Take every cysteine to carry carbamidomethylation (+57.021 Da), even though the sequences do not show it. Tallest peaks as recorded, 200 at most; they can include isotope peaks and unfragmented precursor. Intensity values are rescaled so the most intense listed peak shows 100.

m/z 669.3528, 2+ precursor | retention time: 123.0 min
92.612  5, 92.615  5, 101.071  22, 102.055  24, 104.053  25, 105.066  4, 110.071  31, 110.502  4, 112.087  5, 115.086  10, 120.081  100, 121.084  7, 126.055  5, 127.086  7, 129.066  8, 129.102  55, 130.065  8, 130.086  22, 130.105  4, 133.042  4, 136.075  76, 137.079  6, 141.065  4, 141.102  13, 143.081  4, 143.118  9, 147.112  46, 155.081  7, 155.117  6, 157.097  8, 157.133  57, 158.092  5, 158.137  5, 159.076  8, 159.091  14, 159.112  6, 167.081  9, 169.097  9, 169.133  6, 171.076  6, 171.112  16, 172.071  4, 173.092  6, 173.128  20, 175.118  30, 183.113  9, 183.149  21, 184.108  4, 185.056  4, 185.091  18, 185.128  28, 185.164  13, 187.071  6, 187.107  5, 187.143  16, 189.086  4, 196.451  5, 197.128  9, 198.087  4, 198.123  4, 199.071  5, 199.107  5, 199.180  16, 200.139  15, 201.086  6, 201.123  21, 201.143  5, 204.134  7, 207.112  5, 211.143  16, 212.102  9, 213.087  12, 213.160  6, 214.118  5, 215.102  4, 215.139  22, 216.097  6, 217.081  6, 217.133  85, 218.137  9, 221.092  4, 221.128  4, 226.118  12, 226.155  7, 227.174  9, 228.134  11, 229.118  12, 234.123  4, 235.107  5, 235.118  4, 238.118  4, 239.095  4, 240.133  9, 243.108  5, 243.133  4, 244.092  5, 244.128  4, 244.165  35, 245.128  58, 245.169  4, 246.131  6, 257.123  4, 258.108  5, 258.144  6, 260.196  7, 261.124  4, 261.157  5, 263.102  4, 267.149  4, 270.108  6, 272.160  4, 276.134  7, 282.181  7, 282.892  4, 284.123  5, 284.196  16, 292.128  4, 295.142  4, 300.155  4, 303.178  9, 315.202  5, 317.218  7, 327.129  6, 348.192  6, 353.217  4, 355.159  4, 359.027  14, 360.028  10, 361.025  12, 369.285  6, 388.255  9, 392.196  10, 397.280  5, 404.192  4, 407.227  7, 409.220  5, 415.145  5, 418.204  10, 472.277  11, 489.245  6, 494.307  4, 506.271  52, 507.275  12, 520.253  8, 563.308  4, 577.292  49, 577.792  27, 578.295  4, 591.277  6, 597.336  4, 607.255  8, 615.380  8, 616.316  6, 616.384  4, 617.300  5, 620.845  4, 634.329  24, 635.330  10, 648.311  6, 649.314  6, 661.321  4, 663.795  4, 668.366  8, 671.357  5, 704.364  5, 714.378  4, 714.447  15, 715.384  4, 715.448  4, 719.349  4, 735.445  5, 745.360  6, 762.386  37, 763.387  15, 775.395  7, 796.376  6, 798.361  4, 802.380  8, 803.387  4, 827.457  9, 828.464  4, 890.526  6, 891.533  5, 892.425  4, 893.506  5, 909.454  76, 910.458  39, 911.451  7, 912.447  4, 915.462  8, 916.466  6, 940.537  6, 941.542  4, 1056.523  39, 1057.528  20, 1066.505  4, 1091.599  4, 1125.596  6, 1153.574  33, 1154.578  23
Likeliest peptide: ALPFFQQPSFR [almost certain]
Modified residues: none; Formula: C65H92N16O15; Mass error: -1.3 ppm; Share of listed intensity explained: 34%; Bond coverage: 8 of 10; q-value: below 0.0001; Species: Sparus aurata; Precursor neutral mass: 1336.691 Da; Order not shown by the fragments: A1-L2, S9-F10
Matched peaks: y1 (175.118), y3 (409.220), y4 (506.271), y5 (634.329), y6 (762.386), y7 (909.454), y8 (1056.523), y9 (1153.574), y9²⁺ (577.292), b2 (185.128), b3 (282.181), y1-NH3 (158.092), y3-NH3 (392.196), y4-NH3 (489.245), y5-H2O (616.316), y5-NH3 (617.300), y6-NH3 (745.360), y7-NH3 (892.425), y8-NH3²⁺ (520.253), a2 (157.133), int(FQQ) (404.192), int(PFFQQ) (648.311), Imm-Q (101.071), Imm-R-NH3 (112.087), Imm-F (120.081), Imm-F 13C (121.084), a2 13C (158.137), y4 13C (507.275), y9²⁺ 13C (577.792), y9²⁺ 13C2 (578.295), y5 13C (635.330), y6 13C (763.387), y7 13C (910.458), y8 13C (1057.528), y9 13C (1154.578)

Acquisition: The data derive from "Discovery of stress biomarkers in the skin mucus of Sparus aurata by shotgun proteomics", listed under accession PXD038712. Species sampled: Sparus aurata. Experimental condition: material: skin mucus; treatment: hypoxia. For digestion, trypsin was used. Instrument = Q Exactive.